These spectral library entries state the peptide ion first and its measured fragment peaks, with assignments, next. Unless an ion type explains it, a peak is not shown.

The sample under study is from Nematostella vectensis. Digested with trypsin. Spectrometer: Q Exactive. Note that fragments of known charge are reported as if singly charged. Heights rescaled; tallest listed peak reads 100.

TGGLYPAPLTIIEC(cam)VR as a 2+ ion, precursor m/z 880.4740
  136.076:5 [Y immonium]
  159.076:2 [b(2)]
  169.097:3 [PA internal]
  216.098:14 [b(3)]
  228.134:2 [GGL internal]
  261.123:2 [YP internal]
  301.187:14 [a(4)]
  311.171:3 [b(4)-H2O]
  329.182:14 [b(4)]
  332.159:2 [YPA internal]
  434.218:2 [y(3)]
  464.251:10 [a(5)]
  474.235:7 [b(5)-H2O]
  492.245:7 [b(5)]
  541.806:1 [y(9)-H2O^2]
  563.262:2 [y(4)]
  642.321:2 [b(7)-H2O]
  676.346:4 [y(5)]
  789.426:2 [y(6)]
  890.476:6 [y(7)]
  1003.563:1 [y(8)]
  1100.612:35 [y(9)]
  1171.648:6 [y(10)]
  1268.702:100 [y(11)]
  1431.766:15 [y(12)]
Reliability: 99%

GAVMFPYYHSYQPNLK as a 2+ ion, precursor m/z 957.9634
  136.076:3 [Y immonium]
  147.113:4 [y(1)]
  203.121:2 [VM-CO internal]
  212.103:6 [PN internal]
  228.134:43 [b(3)]
  231.115:5 [VM internal]
  233.128:4 [PY-CO internal]
  260.197:5 [y(2)]
  261.124:5 [PY internal]
  325.187:4 [PNL internal]
  359.174:13 [b(4)]
  424.186:4 [PYY internal]
  454.266:3 [y(4)-NH3]
  471.293:28 [y(4)]
  478.249:5 [a(5)]
  506.244:4 [b(5)]
  516.219:3 [HSYQ internal]
  561.245:4 [PYYH internal]
  582.324:5 [y(5)-NH3]
  648.281:3 [PYYHS internal]
  762.412:5 [y(6)]
  811.340:2 [PYYHSY internal]
  828.371:2 [b(14)^2]
  849.445:14 [y(7)]
  986.506:17 [y(8)]
  1149.571:4 [y(9)]
  1312.642:3 [y(10)]
  1391.664:8 [y(11)-H2O]
  1409.683:100 [y(11)]
  1444.627:4 [b(12)]
  1445.637:6 [b(12)+i]
  1556.755:26 [y(12)]
  1687.798:7 [y(13)]
Reliability: 99%

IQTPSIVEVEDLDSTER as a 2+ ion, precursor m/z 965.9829
  167.082:4 [PS-H2O internal]
  171.113:1 [TP-CO internal]
  175.119:9 [y(1)]
  185.092:7 [PS internal]
  199.108:3 [TP internal]
  201.124:1 [SI internal]
  212.103:4 [QT-H2O internal]
  225.124:11 [b(2)-NH3]
  230.113:7 [QT internal]
  242.150:38 [b(2)]
  268.129:5 [TPS-H2O internal]
  280.166:8 [PSI-H2O internal]
  286.139:2 [TPS internal]
  298.174:13 [PSI internal]
  325.188:2 [b(3)-H2O]
  326.170:6 [b(3)-NH3]
  343.198:20 [b(3)]
  397.244:5 [PSIV internal]
  399.221:2 [TPSI internal]
  492.241:23 [y(4)]
  509.274:2 [b(5)-H2O]
  526.287:5 [PSIVE internal]
  607.270:6 [y(5)]
  622.355:5 [b(6)-H2O]
  625.358:1 [PSIVEV internal]
  720.352:13 [y(6)]
  835.375:11 [y(7)]
  1063.493:27 [y(9)]
  1174.525:5 [y(10)-H2O]
  1192.533:54 [y(10)]
  1291.602:55 [y(11)]
  1404.676:5 [y(12)]
  1405.689:5 [y(12)+i]
  1491.718:10 [y(13)]
  1588.768:100 [y(14)]
  1689.813:39 [y(15)]
Reliability: 99%